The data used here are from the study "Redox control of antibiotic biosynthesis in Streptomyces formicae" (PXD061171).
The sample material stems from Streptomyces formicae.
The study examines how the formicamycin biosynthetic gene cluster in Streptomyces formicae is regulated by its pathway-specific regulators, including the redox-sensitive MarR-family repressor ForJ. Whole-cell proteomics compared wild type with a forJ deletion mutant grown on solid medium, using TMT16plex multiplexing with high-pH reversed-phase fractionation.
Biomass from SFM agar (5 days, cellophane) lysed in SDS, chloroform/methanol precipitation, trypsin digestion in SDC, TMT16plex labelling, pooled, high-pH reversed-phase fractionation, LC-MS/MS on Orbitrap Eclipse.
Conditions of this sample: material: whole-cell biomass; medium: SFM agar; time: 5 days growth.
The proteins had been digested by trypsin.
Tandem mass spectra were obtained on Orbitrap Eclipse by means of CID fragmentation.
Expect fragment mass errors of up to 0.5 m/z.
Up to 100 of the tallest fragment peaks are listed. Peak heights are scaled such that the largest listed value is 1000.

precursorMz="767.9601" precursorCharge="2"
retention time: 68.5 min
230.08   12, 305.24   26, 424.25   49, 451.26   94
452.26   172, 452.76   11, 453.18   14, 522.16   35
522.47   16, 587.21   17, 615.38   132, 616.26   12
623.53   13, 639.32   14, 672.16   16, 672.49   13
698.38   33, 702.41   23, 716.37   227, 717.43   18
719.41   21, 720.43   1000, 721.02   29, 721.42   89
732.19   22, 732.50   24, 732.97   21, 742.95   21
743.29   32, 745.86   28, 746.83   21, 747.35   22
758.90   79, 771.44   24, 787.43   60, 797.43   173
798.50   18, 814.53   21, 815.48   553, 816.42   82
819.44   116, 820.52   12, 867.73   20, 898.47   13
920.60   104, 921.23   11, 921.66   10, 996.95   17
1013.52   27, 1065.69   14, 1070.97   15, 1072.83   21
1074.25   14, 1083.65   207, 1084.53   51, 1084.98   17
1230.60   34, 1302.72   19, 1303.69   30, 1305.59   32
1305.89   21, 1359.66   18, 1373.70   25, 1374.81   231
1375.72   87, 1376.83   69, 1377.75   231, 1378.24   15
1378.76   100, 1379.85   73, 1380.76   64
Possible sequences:
1) (+304.21)-FYTVPTAK(+304.21) (99%)
Formula: C61[13C]14H117N11[15N]4O18 | Theoretical neutral mass: 1533.9052 Da | Precursor error: +0.3 ppm | Share of listed intensity explained: 65% | Bond coverage: 6 of 7 | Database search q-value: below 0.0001
Identified fragments:
  424.25 a1
  451.26 y1
  452.26 b1
  615.38 b2
  616.26 b2 M+1
  698.38 b3-H2O
  702.41 y4-H2O
  716.37 b3
  717.43 b3 M+1
  720.43 y4
  758.90 prec-H2O++
  787.43 a4
  797.43 b4-H2O
  798.50 b4-H2O M+1
  815.48 b4
  816.42 b4 M+1
  819.44 y5
  820.52 y5 M+1
  920.60 y6
  1013.52 b6
  1083.65 y7
  1084.53 b7